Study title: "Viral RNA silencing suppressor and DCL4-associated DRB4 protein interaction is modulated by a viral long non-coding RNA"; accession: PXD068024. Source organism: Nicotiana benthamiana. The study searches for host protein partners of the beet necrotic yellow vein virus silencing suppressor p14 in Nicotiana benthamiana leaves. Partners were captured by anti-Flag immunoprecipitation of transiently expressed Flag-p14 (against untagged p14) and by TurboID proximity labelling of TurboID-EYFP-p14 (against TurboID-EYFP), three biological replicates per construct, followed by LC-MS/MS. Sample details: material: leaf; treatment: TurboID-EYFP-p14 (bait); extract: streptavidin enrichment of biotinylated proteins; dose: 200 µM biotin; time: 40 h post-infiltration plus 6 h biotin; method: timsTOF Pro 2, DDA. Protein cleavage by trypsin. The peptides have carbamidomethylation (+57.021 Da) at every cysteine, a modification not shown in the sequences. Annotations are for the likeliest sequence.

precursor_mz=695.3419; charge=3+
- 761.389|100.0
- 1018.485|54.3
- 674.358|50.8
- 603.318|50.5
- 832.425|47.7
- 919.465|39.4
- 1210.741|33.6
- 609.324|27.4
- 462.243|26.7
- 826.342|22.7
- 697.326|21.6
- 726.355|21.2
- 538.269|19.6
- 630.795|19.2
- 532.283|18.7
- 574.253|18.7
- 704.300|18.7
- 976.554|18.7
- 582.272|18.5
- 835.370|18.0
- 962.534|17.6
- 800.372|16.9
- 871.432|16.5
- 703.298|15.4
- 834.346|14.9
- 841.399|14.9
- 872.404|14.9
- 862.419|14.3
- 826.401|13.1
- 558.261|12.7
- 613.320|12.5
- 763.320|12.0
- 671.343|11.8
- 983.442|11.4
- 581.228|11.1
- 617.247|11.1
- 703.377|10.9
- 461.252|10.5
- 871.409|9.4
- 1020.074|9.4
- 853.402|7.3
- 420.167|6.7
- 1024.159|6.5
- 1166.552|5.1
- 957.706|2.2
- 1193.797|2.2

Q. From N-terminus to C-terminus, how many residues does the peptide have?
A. 21 residues long.

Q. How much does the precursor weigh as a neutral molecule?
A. 2083.004 Da [(m/z − 1.00728) × 3].

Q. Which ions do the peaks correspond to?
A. 461.25 y_4, 532.28 y_5 +A, 603.32 y_6 +A, 674.36 y_7 +A, 761.39 y_8 +S, 832.43 y_9 +A, 919.47 y_10 +S, 671.34 b_7, 800.37 b_8 +E, 871.41 b_9 +A, 1018.49 b_10 +F, 853.40 b_9-H2O, 697.33 b_14-NH3^2

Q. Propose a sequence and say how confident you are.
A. ALAGDKDEAFFSASAAAQASR
How sure: 0.99
Other candidates: nothing close